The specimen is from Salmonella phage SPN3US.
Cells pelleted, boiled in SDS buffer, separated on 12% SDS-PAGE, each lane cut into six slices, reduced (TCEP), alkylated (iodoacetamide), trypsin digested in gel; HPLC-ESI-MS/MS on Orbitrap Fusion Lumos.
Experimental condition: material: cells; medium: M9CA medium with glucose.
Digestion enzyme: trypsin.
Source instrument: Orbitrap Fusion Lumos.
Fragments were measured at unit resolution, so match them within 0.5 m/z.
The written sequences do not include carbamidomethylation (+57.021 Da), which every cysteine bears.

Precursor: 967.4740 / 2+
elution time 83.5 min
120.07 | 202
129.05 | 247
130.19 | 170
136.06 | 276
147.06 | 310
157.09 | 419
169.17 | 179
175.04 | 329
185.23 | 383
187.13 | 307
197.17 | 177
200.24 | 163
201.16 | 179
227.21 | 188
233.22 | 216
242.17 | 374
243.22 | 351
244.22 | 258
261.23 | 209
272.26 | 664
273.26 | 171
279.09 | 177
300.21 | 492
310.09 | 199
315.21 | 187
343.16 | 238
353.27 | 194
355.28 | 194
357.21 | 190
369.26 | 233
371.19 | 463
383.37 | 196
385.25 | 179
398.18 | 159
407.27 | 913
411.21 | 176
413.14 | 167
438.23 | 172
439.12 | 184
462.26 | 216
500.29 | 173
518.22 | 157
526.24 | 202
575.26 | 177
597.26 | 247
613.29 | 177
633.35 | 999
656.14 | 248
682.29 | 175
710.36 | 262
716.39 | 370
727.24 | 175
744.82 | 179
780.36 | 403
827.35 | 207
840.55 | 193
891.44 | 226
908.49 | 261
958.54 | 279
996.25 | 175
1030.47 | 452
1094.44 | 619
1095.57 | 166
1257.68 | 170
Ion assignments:
y1+: 147.06
y2+: 310.09
y3+: 407.27
y5+: 633.35
y6+: 780.36
y7+: 908.49
y8+: 1094.44
b2+: 185.23
b3+: 242.17
b4+: 371.19
b6+: 613.29
b7+: 727.24
b8+: 840.55
y1-H2O+: 129.05
y7-NH3+: 891.44
b4-H2O+: 353.27
b7-NH3+: 710.36
a2+: 157.09
a4+: 343.16
precursor-H2O++: 958.54
imm. Y: 136.06
y8+ 13C: 1095.57
Proposed sequence: ALGELENIWQM[Oxidation]PEPYK
Match probability: 99%
Other possibilities: nothing close
Share of listed intensity explained: 45% | Bonds covered: 12 of 15 | Precursor neutral mass: 1932.933 Da | Residues whose order the peaks leave open: A1-L2, L5-E6, P12-E13